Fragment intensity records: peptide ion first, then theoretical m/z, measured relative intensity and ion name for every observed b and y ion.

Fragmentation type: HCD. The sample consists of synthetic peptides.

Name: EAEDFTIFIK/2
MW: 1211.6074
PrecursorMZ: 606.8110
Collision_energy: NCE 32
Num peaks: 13
147.11 619 y(1)
201.09 350 b(2)
260.20 470 y(2)
330.13 30 b(3)
384.74 30 y(6)++
407.27 999 y(3)
445.16 20 b(4)
520.35 470 y(4)
621.40 859 y(5)
768.47 589 y(6)
883.49 699 y(7)
1012.53 360 y(8)
1083.57 80 y(9)

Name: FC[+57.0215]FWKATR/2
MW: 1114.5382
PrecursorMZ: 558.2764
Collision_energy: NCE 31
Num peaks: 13
175.12 135 y(1)
276.17 77 y(2)
308.11 538 b(2)
331.19 38 y(5)++
347.20 250 y(3)
404.73 230 y(6)++
455.17 173 b(3)
475.30 384 y(4)
484.74 672 y(7)++
641.25 38 b(4)
661.38 634 y(5)
808.45 999 y(6)
968.48 115 y(7)

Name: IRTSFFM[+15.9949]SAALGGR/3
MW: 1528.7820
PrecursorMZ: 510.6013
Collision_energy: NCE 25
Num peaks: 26
175.12 30 y(1)
201.63 30 y(4)++
232.14 20 y(2)
237.15 20 y(5)++
270.19 30 b(2)
289.16 410 y(3)
316.18 20 y(7)++
376.71 80 b(6)++
389.70 70 y(8)++
402.25 440 y(4)
450.23 240 b(7)++
458.27 30 b(4)
463.23 70 y(9)++
473.28 999 y(5)
493.74 130 b(8)++
529.26 80 b(9)++
544.32 240 y(6)
564.78 60 b(10)++
605.34 300 b(5)
631.35 639 y(7)
752.41 440 b(6)
778.39 70 y(8)
899.44 70 b(7)
986.48 40 b(8)
1057.51 20 b(9)
1128.55 50 b(10)

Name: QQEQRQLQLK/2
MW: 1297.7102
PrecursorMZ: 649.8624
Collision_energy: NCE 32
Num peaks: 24
147.11 806 y(1)
257.12 247 b(2)
260.20 999 y(2)
335.67 107 b(5)++
386.17 129 b(3)
388.26 247 y(3)
399.70 75 b(6)++
456.24 258 b(7)++
457.28 129 y(7)++
501.34 140 y(4)
520.27 430 b(8)++
521.80 86 y(8)++
576.81 398 b(9)++
585.83 247 y(9)++
629.40 75 y(5)
670.33 118 b(5)
785.50 118 y(6)
798.39 161 b(6)
911.47 462 b(7)
913.56 226 y(7)
1039.53 591 b(8)
1042.60 451 y(8)
1152.61 301 b(9)
1170.66 129 y(9)